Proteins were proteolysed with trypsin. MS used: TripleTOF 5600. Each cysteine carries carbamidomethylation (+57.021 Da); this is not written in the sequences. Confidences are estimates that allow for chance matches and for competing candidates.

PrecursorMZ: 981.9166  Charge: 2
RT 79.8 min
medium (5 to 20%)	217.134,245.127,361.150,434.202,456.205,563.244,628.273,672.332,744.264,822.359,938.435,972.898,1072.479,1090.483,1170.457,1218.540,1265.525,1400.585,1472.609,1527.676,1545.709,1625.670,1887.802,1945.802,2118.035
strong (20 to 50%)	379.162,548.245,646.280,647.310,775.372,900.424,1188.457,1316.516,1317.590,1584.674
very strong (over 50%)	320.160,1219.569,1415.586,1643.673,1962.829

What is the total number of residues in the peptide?
19 amino acid residues.

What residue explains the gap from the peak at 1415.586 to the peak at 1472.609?
Taking the difference yields 57.023, in agreement with glycine (G), residue mass 57.021.

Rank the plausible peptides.
YSQPST[Phospho]PPSYGAVGGNPFG
Conf.: highly likely, 90%
Alternative assignments: YSQPS[Phospho]TPPSYGAVGGNPFG [less likely, 5%]
The peaks do not settle the modification site.

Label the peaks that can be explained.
{"217.13": "int(PF-CO)", "245.13": "int(PF)", "320.16": "y3+", "361.15": "b3-H2O+", "379.16": "b3+", "434.20": "y4+", "548.25": "y6+", "563.24": "b5+", "646.28": "b6-H3PO4+", "647.31": "y7+", "744.26": "b6+", "775.37": "y9+", "938.44": "y10+", "1090.48": "b10-H3PO4+", "1170.46": "b10-H2O+", "1188.46": "b10+", "1218.54": "b12-H3PO4+", "1219.57": "y13+", "1316.52": "b12+", "1400.59": "y14+", "1415.59": "b13+", "1472.61": "b14+", "1584.67": "y16+", "1625.67": "b16-H2O+", "1643.67": "b16+", "1887.80": "b18+", "1962.83": "precursor+"}

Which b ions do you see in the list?
b3, b5, b6, b10, b12, b13, b14, b16 and b18.

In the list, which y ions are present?
y3, y4, y6, y7, y9, y10, y13, y14 and y16.